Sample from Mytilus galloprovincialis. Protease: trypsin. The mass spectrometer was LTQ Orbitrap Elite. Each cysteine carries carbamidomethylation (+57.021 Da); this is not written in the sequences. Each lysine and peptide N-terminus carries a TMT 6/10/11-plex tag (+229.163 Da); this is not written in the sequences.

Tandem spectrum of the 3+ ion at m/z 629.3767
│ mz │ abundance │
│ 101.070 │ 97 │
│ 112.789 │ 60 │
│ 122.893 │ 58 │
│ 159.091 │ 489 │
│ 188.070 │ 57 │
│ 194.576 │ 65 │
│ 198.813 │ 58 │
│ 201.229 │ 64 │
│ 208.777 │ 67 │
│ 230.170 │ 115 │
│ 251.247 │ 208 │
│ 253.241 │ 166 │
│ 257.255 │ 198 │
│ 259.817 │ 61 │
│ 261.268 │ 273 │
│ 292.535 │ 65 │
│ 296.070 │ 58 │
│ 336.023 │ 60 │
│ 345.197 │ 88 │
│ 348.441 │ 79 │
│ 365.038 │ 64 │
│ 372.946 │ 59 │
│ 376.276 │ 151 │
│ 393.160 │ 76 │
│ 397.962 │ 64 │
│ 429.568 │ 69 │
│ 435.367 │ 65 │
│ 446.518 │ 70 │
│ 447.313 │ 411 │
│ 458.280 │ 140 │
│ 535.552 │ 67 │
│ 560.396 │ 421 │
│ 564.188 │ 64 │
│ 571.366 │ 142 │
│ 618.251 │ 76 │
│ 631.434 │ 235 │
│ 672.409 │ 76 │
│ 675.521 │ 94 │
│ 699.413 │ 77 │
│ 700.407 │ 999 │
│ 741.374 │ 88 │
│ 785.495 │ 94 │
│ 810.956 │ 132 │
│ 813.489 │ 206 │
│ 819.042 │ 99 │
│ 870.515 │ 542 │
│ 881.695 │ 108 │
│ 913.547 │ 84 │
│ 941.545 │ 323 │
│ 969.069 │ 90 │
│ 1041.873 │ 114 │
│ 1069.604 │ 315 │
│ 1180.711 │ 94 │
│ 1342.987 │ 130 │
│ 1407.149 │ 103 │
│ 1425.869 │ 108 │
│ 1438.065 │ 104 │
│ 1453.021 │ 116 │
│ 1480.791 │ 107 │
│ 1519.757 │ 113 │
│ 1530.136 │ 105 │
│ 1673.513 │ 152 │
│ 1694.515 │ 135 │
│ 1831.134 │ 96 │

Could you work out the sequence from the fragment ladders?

A neutral mass of 1885.108 Da follows from the precursor at m/z 629.3767 with charge 3+.

For the y series, read from the C-terminus and start from water plus a proton (19.018):
y1 376.276: +357.258 = K(+229.16)
y2 447.313: +71.037 = A
y3 560.396: +113.083 = L/I
y4 631.434: +71.038 = A
Step from the last y ion to MH+: 1254.68 = a gap that this step does not resolve

b series | from N-terminus | start H+ (1.007):
b1 345.197: +344.190 = D with the terminal +229.16
b2 458.280: +113.083 = L/I
b3 571.366: +113.086 = L/I
b4 700.407: +129.041 = E
b5 813.489: +113.082 = L/I
b6 870.515: +57.026 = G
b7 941.545: +71.030 = A
b8 1069.604: +128.059 = Q

Across the two ladders, b 1069.604 to the complement of y 631.434: 186.08 = W

The peptide comes out as DILEIGAQWAIAK, calculated mass 1885.108 Da. Caveat: nothing in these steps tells L from I.

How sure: 0.99
Peak identities: 101.070 -> Imm-Q, 159.091 -> Imm-W, 230.170 -> tag ion, 345.197 -> b1, 376.276 -> y1, 447.313 -> y2, 458.280 -> b2, 560.396 -> y3, 571.366 -> b3, 631.434 -> y4, 672.409 -> a4, 700.407 -> b4, 785.495 -> a5, 813.489 -> b5, 870.515 -> b6, 941.545 -> b7, 1069.604 -> b8